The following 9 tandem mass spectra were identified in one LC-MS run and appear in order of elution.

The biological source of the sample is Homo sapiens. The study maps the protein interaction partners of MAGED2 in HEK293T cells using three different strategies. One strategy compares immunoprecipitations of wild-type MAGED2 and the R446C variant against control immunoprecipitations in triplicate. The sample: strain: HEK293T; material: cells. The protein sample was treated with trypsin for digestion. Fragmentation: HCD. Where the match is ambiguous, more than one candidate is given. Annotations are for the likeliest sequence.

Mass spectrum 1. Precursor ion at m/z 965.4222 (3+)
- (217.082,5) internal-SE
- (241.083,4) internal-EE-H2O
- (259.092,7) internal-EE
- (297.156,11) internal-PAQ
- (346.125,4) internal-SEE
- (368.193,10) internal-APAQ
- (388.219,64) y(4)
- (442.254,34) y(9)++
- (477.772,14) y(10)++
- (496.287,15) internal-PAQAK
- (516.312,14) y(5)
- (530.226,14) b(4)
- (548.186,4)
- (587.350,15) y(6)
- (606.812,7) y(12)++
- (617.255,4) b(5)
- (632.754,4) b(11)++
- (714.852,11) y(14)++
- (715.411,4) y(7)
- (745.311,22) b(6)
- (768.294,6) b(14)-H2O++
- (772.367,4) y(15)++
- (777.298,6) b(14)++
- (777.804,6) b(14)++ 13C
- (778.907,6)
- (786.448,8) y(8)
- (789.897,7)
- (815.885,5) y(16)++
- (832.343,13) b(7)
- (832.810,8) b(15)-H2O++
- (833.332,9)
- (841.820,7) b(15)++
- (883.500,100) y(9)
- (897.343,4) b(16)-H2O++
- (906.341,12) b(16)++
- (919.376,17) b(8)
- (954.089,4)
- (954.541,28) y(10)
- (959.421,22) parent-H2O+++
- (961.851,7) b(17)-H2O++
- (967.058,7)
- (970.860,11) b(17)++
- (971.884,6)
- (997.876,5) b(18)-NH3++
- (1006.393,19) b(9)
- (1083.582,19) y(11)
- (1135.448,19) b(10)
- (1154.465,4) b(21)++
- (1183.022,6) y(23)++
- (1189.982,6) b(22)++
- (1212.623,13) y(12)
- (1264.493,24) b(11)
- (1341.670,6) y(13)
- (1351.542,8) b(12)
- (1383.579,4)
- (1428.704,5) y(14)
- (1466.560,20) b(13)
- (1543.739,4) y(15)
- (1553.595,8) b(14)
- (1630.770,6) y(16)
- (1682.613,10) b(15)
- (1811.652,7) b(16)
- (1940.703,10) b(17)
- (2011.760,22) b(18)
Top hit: REEDSQSSSEESDSEEEAPAQAKPSGK
Confidence: near certain
Protein: Treacle protein (TCOF1, Q13428)
Species: Homo sapiens
Order not fixed by the main ion series: R1-D4, P24-K27

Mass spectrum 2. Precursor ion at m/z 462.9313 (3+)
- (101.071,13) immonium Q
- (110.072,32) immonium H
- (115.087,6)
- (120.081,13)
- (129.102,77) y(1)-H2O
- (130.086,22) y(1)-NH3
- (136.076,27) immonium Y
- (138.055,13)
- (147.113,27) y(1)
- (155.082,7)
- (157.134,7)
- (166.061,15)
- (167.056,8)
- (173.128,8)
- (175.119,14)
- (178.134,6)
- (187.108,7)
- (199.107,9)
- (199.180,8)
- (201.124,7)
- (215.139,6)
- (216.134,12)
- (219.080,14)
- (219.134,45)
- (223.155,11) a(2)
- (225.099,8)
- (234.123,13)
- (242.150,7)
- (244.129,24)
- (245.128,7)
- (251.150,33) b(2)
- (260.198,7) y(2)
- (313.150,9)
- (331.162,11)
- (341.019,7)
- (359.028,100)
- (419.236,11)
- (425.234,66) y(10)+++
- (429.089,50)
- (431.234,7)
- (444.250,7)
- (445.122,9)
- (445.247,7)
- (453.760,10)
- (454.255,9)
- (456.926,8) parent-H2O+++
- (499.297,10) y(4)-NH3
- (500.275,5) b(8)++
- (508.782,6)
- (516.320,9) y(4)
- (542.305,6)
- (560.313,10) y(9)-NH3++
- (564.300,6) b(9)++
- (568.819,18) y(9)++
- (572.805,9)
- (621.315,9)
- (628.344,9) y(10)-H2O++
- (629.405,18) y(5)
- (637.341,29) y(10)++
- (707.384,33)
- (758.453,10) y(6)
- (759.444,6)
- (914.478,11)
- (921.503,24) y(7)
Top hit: LHSKYELQQIK
Confidence: near certain
Protein: Lysine-specific demethylase RSBN1L (RSBN1L, Q6PCB5)
Species: Homo sapiens
Order not fixed by the main ion series: S3-K4

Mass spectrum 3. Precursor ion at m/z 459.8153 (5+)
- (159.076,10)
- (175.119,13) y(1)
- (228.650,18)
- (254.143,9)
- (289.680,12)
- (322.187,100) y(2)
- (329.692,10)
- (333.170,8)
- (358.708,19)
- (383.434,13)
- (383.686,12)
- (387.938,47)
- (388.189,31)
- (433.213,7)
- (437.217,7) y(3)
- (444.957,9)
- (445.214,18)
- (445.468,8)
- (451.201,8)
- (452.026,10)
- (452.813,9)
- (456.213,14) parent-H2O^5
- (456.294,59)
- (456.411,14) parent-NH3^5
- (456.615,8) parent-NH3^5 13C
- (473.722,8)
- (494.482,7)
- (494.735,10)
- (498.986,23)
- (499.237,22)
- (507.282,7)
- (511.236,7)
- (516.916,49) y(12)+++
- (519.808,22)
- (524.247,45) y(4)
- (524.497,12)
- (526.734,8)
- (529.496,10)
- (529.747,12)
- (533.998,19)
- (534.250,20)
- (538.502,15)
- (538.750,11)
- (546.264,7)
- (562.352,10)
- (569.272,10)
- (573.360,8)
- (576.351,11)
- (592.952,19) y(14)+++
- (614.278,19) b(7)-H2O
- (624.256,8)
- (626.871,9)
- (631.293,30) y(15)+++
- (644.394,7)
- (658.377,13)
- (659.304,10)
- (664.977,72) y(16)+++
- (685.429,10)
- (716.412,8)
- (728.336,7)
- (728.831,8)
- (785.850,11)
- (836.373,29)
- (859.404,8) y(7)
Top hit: GSGTTDLDFRDRDTPHSDFR
Confidence: very likely
Protein: RNA-binding protein 6 (RBM6, P78332)
Species: Homo sapiens
Order not fixed by the main ion series: G1-T4, L7-D8, F9-D13, T14-H16

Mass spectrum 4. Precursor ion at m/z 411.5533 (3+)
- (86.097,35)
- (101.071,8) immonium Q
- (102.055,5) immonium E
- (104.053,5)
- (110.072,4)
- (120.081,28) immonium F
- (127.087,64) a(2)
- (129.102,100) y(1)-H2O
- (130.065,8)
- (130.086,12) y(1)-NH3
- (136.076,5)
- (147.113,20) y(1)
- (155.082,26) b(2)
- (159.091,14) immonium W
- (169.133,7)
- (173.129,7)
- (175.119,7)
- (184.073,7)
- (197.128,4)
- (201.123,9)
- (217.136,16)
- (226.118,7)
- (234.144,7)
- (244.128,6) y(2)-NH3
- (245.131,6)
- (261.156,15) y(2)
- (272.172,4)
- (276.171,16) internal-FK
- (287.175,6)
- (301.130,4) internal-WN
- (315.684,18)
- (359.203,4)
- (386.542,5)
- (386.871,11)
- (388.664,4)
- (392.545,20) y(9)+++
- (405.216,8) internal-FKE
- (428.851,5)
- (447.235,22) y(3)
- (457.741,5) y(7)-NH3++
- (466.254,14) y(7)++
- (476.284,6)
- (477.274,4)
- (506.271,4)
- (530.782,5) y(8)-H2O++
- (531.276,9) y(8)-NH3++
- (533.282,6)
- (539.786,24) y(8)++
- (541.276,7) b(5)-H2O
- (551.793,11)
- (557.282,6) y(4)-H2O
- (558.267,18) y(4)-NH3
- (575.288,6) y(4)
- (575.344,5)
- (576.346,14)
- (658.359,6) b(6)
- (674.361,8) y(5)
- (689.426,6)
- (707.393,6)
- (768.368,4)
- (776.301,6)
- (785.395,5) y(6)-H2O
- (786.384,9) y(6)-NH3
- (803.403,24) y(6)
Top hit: GPFKEVQWNK
Confidence: near certain
Protein: Mediator of RNA polymerase II transcription subunit 17 (MED17, Q9NVC6)
Species: Homo sapiens
Order not fixed by the main ion series: none

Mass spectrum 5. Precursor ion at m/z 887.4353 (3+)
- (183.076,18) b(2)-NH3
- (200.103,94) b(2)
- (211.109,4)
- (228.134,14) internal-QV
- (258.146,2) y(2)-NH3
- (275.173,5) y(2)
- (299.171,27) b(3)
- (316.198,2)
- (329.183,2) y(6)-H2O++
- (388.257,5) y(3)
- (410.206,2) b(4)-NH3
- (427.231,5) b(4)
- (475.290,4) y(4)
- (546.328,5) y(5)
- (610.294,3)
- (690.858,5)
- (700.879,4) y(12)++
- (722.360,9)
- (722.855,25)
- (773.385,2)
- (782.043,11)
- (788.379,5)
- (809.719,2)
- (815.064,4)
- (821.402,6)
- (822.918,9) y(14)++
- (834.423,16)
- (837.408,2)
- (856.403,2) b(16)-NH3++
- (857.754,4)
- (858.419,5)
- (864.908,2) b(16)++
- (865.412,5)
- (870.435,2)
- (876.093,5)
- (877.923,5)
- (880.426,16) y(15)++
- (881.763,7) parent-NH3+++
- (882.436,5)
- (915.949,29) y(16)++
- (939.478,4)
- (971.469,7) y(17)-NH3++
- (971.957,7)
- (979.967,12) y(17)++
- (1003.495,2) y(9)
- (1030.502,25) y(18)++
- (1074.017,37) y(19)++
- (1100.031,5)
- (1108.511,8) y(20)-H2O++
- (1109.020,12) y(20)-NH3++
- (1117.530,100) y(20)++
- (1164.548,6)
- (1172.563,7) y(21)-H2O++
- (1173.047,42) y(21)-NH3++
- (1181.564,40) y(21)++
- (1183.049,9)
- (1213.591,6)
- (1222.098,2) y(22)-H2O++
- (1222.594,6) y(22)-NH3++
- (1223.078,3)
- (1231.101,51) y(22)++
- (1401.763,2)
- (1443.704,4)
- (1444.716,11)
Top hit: AQVQSSTQADEDQIRAEQEASLQK
Confidence: near certain
Protein: Centrosomal protein of 164 kDa (CEP164, Q9UPV0)
Species: Homo sapiens
Order not fixed by the main ion series: A1-Q2, E11-D12, Q13-R15, E17-E19, Q23-K24

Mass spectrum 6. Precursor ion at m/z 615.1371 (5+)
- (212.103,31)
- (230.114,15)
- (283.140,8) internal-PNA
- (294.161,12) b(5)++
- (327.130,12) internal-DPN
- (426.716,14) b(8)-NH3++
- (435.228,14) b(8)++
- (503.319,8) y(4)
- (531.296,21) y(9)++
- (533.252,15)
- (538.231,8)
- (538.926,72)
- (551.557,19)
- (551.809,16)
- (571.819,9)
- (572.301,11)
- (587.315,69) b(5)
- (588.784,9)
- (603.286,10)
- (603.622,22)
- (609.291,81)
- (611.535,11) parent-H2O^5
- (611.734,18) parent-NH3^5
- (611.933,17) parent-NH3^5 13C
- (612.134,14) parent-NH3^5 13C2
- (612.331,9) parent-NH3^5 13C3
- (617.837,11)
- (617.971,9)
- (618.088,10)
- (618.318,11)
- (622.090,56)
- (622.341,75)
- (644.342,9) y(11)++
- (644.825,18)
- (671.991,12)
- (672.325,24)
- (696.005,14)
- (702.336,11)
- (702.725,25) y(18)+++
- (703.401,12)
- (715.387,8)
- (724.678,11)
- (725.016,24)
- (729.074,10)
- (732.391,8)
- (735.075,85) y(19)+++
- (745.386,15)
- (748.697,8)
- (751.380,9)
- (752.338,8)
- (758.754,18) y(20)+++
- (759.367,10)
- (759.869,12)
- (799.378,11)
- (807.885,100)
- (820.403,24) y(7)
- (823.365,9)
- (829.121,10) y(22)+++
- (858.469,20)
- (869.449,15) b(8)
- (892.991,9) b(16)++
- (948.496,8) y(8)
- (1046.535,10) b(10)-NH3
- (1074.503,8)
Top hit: SKKQDPNAPPQNRIPLPELKDSDKLDK
Confidence: very likely
Protein: Transcription initiation factor TFIID subunit 5 (TAF5, Q15542)
Species: Homo sapiens
Order not fixed by the main ion series: S1-D5, P6-N7, P10-L16, P17-E18, D21-D23, K24-K27

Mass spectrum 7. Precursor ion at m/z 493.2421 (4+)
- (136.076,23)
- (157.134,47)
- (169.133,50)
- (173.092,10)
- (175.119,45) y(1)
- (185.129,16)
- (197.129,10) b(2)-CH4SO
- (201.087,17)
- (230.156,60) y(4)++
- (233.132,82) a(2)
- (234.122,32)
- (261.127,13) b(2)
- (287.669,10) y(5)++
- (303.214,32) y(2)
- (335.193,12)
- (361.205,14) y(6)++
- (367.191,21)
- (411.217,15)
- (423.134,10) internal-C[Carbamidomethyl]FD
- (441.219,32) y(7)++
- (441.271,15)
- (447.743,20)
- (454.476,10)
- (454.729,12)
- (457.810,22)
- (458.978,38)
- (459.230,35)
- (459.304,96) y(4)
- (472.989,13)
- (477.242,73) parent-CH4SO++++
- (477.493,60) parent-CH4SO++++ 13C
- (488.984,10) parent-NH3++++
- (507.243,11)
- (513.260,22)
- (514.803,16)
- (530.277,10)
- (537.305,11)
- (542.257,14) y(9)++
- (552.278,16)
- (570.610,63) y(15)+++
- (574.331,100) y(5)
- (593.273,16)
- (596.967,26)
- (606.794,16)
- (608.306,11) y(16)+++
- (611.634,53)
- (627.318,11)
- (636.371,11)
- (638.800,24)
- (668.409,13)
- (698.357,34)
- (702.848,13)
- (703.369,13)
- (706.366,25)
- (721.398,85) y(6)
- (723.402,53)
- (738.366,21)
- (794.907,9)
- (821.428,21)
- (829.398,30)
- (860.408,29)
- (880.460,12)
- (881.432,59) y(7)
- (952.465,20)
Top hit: M[Oxidation]LGNGRLEAMC[Carbamidomethyl]FDGVKR
Confidence: very likely
Protein: Eukaryotic translation initiation factor 1A, X-chromosomal (EIF1AX, P47813)
Species: Homo sapiens
Order not fixed by the main ion series: G3-E8, A9-M10, G14-V15

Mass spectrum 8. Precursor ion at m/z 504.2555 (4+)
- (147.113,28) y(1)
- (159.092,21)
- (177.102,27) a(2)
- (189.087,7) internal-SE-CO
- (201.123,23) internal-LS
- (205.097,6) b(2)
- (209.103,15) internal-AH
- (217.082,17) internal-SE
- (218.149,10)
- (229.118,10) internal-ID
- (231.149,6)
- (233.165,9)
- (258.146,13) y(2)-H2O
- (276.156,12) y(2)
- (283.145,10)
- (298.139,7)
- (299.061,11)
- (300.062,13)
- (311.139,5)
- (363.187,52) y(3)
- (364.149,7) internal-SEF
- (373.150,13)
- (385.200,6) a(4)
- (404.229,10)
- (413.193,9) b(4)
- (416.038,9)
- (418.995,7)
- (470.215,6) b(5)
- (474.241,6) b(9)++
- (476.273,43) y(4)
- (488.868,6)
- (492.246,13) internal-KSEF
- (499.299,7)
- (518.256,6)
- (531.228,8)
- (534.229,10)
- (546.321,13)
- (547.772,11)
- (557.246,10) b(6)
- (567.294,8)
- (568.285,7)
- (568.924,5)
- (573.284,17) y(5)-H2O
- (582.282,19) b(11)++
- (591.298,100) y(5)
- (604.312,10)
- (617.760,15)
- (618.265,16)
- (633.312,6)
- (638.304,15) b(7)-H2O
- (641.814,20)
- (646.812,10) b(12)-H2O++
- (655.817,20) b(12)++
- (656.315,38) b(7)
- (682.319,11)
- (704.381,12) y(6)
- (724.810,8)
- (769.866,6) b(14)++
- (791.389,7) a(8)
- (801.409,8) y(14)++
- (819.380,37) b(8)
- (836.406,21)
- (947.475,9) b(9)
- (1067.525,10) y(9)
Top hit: GFAHGSVYKSEFIDLSEK
Confidence: near certain
Protein: DNA-directed RNA polymerase I subunit RPA2 (POLR1B, Q9H9Y6)
Species: Homo sapiens
Order not fixed by the main ion series: G1-F2, A3-H4, S10-E11

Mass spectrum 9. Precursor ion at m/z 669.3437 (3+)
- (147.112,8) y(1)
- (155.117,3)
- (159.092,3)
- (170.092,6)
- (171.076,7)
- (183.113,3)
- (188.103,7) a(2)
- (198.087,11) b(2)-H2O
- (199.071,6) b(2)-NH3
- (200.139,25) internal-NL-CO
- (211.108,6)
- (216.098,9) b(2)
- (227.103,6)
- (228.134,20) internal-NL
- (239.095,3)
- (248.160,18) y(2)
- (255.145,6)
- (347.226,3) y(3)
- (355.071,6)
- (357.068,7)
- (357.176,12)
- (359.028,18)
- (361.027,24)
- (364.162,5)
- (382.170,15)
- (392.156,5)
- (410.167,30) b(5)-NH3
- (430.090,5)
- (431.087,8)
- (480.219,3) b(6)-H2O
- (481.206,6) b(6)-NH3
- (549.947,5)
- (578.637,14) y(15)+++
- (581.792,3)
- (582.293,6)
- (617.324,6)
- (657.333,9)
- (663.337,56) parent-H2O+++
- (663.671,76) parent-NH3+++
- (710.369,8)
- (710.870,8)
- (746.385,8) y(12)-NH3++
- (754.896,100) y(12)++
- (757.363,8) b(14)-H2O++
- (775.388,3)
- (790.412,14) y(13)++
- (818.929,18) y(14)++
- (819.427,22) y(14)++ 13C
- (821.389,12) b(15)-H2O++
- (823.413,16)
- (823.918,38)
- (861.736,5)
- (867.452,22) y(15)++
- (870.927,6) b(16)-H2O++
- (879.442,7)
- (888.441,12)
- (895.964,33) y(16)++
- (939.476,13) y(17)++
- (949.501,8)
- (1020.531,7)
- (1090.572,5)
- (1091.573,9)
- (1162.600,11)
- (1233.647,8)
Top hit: QSGPGAPNLDRFYQQVTK
Confidence: near certain
Protein: Protein transport protein Sec16A (SEC16A, O15027)
Species: Homo sapiens
Order not fixed by the main ion series: P7-Q15